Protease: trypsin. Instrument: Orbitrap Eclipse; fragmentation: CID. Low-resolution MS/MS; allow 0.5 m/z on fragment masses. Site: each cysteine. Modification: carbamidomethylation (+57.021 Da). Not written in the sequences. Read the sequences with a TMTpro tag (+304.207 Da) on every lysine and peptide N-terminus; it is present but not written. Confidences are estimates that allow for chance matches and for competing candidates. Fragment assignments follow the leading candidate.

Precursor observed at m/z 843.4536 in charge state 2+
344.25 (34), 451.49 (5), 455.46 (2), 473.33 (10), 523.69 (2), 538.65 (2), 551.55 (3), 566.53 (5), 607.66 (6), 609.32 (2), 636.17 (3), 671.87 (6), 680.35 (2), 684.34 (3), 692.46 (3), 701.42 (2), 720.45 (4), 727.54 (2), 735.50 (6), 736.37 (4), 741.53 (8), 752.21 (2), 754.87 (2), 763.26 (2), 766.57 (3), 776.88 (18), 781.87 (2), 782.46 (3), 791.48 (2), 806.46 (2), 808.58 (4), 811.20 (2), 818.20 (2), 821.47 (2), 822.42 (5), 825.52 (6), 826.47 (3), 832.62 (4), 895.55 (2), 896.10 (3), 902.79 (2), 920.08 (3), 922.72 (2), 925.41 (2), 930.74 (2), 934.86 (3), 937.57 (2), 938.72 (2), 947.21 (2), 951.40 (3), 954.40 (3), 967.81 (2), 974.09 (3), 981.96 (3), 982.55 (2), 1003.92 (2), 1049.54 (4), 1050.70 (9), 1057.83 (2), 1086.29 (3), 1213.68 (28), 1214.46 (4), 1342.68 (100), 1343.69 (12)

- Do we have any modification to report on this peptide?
  No modifications to list.

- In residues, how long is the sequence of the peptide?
  A total of 12 residues.

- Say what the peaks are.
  {"344.25": "y(3)", "473.33": "y(4)", "636.17": "y(5)", "951.40": "y(8)", "735.50": "b(4)", "822.42": "b(5)", "937.57": "b(6)", "1050.70": "b(7)", "1213.68": "b(8)", "1342.68": "b(9)", "1343.69": "b(9) isotope"}

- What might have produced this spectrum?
  FVAISDLYEPID
Posterior probability: 99%

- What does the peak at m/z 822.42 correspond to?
  Peak m/z 822.42 -> b(5): the first 5 residues (FVAIS), charge 1+.

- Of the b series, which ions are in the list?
  b4, b5, b6, b7, b8 and b9.